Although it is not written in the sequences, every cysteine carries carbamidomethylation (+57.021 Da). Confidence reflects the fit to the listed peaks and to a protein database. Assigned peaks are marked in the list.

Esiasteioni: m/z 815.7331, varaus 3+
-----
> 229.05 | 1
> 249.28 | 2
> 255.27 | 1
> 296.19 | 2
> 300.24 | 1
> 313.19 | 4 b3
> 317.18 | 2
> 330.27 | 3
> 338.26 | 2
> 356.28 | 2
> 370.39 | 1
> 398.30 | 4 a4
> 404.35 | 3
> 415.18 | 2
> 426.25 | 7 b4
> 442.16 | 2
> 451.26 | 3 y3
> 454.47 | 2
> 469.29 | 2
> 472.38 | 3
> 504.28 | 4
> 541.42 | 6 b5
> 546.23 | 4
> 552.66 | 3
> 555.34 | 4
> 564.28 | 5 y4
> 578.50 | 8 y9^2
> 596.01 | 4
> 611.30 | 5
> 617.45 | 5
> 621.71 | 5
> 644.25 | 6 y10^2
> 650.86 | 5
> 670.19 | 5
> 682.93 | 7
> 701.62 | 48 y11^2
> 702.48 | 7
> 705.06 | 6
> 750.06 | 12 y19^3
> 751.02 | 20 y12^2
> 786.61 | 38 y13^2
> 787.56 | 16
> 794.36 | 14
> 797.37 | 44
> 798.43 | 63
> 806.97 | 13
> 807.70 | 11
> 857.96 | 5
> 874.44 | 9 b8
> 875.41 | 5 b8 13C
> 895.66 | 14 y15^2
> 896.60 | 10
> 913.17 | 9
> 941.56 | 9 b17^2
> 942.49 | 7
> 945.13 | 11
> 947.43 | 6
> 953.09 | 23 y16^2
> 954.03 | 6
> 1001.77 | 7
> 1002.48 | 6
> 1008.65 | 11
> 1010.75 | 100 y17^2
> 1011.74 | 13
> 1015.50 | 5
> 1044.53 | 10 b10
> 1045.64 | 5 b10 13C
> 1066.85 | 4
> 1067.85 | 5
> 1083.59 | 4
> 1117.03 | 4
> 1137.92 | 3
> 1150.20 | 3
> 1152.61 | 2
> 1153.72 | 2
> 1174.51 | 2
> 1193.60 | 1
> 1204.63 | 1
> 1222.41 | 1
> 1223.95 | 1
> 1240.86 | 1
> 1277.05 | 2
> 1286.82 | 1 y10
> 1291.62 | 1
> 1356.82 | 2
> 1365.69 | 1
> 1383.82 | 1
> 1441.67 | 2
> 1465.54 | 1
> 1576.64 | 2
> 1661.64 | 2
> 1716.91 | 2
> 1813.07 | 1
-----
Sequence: [-17.0265]-QSNLDDFAAVDMHNINLIYLR
Certainty: 0.99
Molecular formula: C108H165N29O34S | Calculated mass: 2444.1794 Da | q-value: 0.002 | Precursor neutral mass: 2444.177 Da

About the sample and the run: Biological source: Arabidopsis thaliana. Proteins were subjected to digestion with trypsin. These spectra were measured on LTQ Orbitrap Velos. Fragments were measured at unit resolution, so match them within 0.5 m/z.